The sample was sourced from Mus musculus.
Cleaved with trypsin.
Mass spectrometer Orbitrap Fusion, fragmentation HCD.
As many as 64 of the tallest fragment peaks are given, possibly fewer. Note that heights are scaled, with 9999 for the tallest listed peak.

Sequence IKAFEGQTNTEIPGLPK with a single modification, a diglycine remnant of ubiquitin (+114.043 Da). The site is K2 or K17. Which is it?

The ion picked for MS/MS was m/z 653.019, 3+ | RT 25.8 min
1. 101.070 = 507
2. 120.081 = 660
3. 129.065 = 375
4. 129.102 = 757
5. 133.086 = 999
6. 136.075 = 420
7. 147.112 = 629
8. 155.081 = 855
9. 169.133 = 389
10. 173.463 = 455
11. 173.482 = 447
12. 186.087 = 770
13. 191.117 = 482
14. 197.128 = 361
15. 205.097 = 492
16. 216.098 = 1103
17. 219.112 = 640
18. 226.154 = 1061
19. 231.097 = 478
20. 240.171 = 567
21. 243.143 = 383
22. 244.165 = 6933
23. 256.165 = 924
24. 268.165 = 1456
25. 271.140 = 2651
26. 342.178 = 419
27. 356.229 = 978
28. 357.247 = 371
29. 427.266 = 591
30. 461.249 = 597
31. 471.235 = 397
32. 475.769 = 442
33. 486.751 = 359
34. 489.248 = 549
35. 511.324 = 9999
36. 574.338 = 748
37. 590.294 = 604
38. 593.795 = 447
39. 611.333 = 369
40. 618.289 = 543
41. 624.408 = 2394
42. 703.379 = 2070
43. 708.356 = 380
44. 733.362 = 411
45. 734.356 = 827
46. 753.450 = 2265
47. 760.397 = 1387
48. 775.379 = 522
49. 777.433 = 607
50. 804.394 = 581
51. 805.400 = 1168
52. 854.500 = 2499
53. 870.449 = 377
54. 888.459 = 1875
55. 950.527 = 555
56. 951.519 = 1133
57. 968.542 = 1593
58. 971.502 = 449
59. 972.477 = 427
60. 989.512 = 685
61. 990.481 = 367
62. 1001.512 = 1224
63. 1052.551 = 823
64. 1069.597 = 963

Localization to K2 is in line with y2 at 244.165, y5 at 511.324 and y8 at 854.500; localization to K17 is not. It is on K2, making the peptide IK(+114.04)AFEGQTNTEIPGLPK.

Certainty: 99%
Peak identities:
101.070,imm Q
120.081,imm F
129.102,y1-H2O
147.112,y1
155.081,internal PG
186.087,internal GQ
191.117,internal AF-CO
216.098,internal TN
219.112,internal AF
226.154,y2-H2O
231.097,internal TE
244.165,y2
256.165,y5++
268.165,internal IPG
356.229,b2
357.247,y3
427.266,b3
461.249,internal K(+114.04)AF
475.769,y9-H2O++
511.324,y5
574.338,b4
590.294,internal K(+114.04)AFE
593.795,b10-H2O++
624.408,y6
703.379,b5
753.450,y7
760.397,b6
854.500,y8
870.449,b7-H2O
888.459,b7
950.527,y9-H2O
951.519,y9-NH3
968.542,y9
971.502,b8-H2O
972.477,b8-NH3
989.512,b8
1052.551,y10-NH3
1069.597,y10